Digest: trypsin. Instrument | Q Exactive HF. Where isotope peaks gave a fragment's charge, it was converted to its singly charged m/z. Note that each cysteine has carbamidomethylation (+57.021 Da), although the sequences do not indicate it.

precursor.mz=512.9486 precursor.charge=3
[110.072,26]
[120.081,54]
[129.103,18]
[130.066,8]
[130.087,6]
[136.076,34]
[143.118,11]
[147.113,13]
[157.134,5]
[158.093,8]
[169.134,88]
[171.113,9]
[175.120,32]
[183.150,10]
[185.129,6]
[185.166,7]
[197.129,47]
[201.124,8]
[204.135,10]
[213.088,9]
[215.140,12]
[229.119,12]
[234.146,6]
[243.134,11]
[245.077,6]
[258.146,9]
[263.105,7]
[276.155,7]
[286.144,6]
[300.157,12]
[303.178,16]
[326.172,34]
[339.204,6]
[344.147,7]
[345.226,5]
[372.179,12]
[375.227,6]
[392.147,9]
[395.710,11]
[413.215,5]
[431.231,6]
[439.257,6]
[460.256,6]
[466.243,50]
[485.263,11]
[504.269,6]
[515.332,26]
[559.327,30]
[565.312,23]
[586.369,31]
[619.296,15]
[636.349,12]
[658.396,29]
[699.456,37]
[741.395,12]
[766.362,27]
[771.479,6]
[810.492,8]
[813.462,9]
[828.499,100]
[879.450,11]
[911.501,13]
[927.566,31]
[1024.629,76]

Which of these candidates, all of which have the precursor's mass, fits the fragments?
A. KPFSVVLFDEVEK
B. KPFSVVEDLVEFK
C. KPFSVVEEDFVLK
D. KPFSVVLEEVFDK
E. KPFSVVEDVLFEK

A
Totals of matched b and y ions: 11 for A, 5 for B, 5 for C, 7 for D and 6 for E.

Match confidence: 99%
Identified fragments:
- y1, 147.113
- y2, 276.155
- y3, 375.227
- y4, 504.269
- y5, 619.296
- y6, 766.362
- y7, 879.450
- b4, 460.256
- b5, 559.327
- b6, 658.396
- b7, 771.479
- y1-H2O, 129.103
- y1-NH3, 130.087
- y2-H2O, 258.146
- a3, 345.226
- internal DEV, 344.147
- internal FDE, 392.147
- internal PFSV, 431.231
- F immonium, 120.081